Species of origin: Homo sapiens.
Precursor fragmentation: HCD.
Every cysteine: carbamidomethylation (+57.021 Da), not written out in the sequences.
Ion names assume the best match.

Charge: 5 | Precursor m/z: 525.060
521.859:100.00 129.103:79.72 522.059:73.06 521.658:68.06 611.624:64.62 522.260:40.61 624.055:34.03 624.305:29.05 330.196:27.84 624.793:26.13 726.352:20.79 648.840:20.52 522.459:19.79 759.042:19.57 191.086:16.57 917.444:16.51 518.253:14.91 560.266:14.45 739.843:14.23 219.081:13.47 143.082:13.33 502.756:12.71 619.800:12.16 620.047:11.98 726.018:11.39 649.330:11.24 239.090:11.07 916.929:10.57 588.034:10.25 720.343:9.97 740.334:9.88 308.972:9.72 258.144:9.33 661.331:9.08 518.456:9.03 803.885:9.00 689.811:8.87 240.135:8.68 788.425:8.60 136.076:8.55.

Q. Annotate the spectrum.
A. 330.196 is y5++, 788.425 is y6 +E, 502.756 is y8++ +SE, 560.266 is y9++ +D, 624.793 is y10++ +E, 739.843 is y12++ +TE, 803.885 is y13++ +K, 916.929 is y15++ +PE, 611.624 is y15+++, 726.018 is y18+++ +NTK, 759.042 is y19+++ +V, 661.331 is b6, 917.444 is b16++, 129.103 is y1-H2O, 258.144 is y2-NH3, 521.658 is parent-NH3^5, 521.859 is parent-NH3^5 isotope, 522.059 is parent-NH3^5 2nd isotope, 522.260 is parent-NH3^5 3rd isotope, 726.352 is y18+++ isotope

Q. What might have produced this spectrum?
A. KSMVNTKPEKTEEDSEEVREQK
Reliability: very strong, 99%
Other contenders: nothing close

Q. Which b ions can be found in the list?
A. b6 and b16.

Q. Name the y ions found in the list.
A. y5, y6, y8, y9, y10, y12, y13, y15, y18 and y19.

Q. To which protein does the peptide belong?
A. Hsp90 co-chaperone Cdc37 (CDC37, Q16543), residues 126 to 147.